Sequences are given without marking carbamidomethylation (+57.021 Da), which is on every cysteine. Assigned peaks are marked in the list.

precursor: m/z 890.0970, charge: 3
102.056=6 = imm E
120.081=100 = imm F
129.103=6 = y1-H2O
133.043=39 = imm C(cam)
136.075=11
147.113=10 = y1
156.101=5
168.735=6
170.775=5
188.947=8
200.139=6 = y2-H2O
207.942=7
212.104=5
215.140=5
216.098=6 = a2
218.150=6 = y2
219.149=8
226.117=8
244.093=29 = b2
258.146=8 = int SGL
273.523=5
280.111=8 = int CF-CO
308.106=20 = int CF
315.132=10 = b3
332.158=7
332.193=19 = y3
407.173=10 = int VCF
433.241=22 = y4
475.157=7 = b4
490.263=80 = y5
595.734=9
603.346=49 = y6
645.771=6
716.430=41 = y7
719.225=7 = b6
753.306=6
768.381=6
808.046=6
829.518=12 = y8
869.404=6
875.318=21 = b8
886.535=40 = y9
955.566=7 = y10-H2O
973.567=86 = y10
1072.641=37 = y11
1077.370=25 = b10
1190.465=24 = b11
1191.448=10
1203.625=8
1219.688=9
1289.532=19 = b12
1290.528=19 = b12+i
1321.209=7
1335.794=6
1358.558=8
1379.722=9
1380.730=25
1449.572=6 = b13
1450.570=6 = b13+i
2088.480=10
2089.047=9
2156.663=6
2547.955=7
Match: NEACEDGVSDLVCFVSGLLLGTNAK
Confidence in the match: very high, 99%
Alternatives: nothing close
Modified residues: only the fixed ones | Chemical formula: C112H182N30O41S2 | Monoisotopic mass: 2667.2520 Da | Explained intensity: 77% | Order taken from the database: N1-E2, E5-D6, G7-V8, S9-D10

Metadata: Biological source: Homo sapiens. Sample conditions: material: cell line; strain: TOV112D. The sample was digested using trypsin. The data were collected using HCD fragmentation.